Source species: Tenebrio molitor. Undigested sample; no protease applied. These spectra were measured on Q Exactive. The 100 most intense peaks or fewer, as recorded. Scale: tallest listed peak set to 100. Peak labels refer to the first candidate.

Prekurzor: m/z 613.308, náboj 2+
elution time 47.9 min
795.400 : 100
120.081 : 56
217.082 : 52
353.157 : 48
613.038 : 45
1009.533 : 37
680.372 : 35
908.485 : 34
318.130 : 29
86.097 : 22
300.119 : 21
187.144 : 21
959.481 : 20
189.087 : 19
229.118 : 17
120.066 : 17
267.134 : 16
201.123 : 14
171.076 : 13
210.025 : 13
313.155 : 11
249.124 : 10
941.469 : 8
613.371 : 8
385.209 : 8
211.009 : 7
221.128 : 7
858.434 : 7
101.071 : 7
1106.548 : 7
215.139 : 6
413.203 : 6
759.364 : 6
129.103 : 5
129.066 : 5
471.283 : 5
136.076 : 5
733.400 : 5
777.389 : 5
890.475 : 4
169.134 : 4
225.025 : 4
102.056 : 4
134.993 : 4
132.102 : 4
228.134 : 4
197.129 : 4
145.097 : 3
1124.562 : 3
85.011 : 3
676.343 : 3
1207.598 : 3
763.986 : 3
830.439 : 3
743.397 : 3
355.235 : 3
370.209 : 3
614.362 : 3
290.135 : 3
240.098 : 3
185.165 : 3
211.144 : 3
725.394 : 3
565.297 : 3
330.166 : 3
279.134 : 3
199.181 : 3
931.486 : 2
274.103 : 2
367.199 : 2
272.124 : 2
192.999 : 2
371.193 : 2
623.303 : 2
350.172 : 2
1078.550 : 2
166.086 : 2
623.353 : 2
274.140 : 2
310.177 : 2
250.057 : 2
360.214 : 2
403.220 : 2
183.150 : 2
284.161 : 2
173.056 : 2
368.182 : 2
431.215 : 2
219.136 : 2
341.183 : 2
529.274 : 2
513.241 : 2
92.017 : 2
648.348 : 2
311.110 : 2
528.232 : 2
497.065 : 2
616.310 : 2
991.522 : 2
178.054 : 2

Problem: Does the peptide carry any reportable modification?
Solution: Negative.

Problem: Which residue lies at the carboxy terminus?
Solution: T = threonine.

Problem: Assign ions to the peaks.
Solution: 120.066 is y1 +T, 267.134 is y2 +F, 368.182 is y3 +T, 623.353 is y5 +RV, 680.372 is y6 +G, 795.400 is y7 +D, 908.485 is y8 +I, 1009.533 is y9 +T, 1124.562 is y10 +D, 217.082 is b2 +TD, 318.130 is b3 +T, 431.215 is b4 +I, 759.364 is b7 +DGR, 858.434 is b8 +V, 959.481 is b9 +T, 1106.548 is b10 +F, 102.056 is y1-H2O, 249.124 is y2-H2O, 350.172 is y3-H2O, 777.389 is y7-H2O, 890.475 is y8-H2O, 991.522 is y9-H2O, 300.119 is b3-H2O, 413.203 is b4-H2O, 528.232 is b5-H2O, 941.469 is b9-H2O, 189.087 is a2, 290.135 is a3, 403.220 is a4, 830.439 is a8, 931.486 is a9, 1078.550 is a10, 173.056 is internal DG, 187.144 is internal TI-CO, 197.129 is internal TI-H2O, 201.123 is internal VT, 215.139 is internal TI, 229.118 is internal ID, 330.166 is internal DTI, 86.097 is imm(L/I), 120.081 is imm(F)

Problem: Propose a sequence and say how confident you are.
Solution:
1) TDTIDGRVTFT (99%)

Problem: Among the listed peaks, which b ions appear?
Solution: b2, b3, b4, b7, b8, b9 and b10.

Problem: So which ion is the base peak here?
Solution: m/z 795.400 is y7: the last 7 residues (DGRVTFT), charge 1+.